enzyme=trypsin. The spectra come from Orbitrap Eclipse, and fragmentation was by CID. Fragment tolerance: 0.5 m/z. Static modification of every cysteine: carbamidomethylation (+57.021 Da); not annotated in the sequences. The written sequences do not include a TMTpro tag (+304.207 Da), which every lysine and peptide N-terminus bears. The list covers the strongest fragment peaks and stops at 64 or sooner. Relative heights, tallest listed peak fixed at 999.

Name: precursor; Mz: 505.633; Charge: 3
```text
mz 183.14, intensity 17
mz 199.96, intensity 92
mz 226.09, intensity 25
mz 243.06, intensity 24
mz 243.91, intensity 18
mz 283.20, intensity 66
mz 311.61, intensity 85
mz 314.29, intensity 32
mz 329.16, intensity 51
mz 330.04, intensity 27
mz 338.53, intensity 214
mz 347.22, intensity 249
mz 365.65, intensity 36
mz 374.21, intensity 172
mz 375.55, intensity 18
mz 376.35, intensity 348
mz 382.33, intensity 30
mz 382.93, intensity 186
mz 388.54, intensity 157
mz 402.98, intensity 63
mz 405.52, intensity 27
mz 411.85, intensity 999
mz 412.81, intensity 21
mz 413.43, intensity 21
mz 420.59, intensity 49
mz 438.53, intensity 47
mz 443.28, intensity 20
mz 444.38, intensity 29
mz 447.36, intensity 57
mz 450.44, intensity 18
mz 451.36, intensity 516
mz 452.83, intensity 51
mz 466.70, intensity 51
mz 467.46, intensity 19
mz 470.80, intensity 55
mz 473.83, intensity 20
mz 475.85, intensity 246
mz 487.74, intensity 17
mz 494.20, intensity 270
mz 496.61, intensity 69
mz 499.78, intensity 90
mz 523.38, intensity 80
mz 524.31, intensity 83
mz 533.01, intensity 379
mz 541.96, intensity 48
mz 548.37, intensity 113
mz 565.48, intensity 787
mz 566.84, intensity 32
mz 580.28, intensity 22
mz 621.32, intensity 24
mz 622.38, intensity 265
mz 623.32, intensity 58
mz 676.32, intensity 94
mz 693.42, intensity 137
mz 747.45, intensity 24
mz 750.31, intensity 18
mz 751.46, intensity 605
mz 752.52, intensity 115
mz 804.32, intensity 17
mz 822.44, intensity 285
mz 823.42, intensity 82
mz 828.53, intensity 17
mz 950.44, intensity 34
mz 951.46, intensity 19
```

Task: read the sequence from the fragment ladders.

The precursor appears at m/z 505.633 with charge 3+; its neutral mass is 1513.877 Da.

For the y series, read from the C-terminus and start from water plus a proton (19.018):
y1 451.36: +432.34 = K(+304.21)
y2 565.48: +114.12 = N
y3 693.42: +127.94 = Q
Intact peptide (MH+) less the final y ion: 821.46 = a gap (residues unknown)

b series, reading in from the N-terminus, initial value a proton (1.007):
b2 523.38: +522.37 = possibly A + F, or A + M(+15.99), or M + S, after taking off the terminal +304.21 (order not shown)
b3 622.38: +99.00 = V
b4 751.46: +129.08 = E
b5 822.44: +70.98 = A
b6 950.44: +128.00 = Q
Gap between the last b ion and the whole peptide (MH+, less water): 546.43 = possibly K(+304.21) + N (order not shown)

Result: [522.37]VEAQNK, incomplete where a mass is shown.

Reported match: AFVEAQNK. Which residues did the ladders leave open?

522.37 Da is (tmtpro)-AF, whose residues add up to 522.313.
Total: 1513.875 Da calculated, 1513.877 Da from the precursor.

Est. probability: 99%
Labelled peaks:
283.20  y2^2
347.22  y3^2
376.35  b4^2 or b1
382.93  y4^2
411.85  b5^2
447.36  y5^2
451.36  y1
475.85  b6^2
499.78  precursor-H2O^3
523.38  b2
533.01  b7^2
548.37  y2-NH3
565.48  y2
622.38  b3
623.32  b3 isotope
693.42  y3
747.45  y4-NH3
751.46  b4
752.52  b4 isotope
822.44  b5
823.42  b5 isotope
950.44  b6
951.46  b6 isotope